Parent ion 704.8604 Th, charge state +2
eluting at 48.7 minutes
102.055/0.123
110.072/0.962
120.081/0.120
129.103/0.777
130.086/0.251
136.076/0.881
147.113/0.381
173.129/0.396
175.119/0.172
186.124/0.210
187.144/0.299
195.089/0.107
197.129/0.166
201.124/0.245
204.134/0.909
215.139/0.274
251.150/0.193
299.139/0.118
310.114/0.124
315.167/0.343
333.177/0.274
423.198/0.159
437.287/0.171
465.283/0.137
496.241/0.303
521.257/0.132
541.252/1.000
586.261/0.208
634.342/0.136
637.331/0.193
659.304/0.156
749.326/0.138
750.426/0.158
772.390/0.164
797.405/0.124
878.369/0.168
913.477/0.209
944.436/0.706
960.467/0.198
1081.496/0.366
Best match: LTIHGDLYYEGK
Posterior probability: 99%
Next best: none found
Formula: C65H97N15O20; Precursor mass error: +2.0 ppm; Intensity explained: 81%; Bonds covered: 9 of 11; Measured neutral mass: 1407.706 Da; Order not fixed by the main ion series: L1-T2, G5-D6
Peaks accounted for:
  541.25 y9++
  110.07 immonium H
  204.13 y2
  136.08 immonium Y
  129.10 y1-H2O
  944.44 y8
  147.11 y1
  1081.50 y9
  315.17 y3-H2O
  496.24 y4
  187.14 a2
  333.18 y3
  215.14 b2
  130.09 y1-NH3
  186.12 y2-H2O
  913.48 b8
  637.33 b6
  251.15 IH internal
  437.29 a4
  197.13 b2-H2O
  772.39 y6
  423.20 IHGD internal
  659.30 y5
  465.28 b4
  310.11 HGD internal
  102.06 immonium E
  195.09 HG internal

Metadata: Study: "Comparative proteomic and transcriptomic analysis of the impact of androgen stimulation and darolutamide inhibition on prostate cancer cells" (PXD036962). The biological material was derived from Homo sapiens. Recorded for this sample: strain: VCaP; material: prostate cancer cell line. Digested with trypsin. Spectra were recorded on Q Exactive Plus using HCD fragmentation.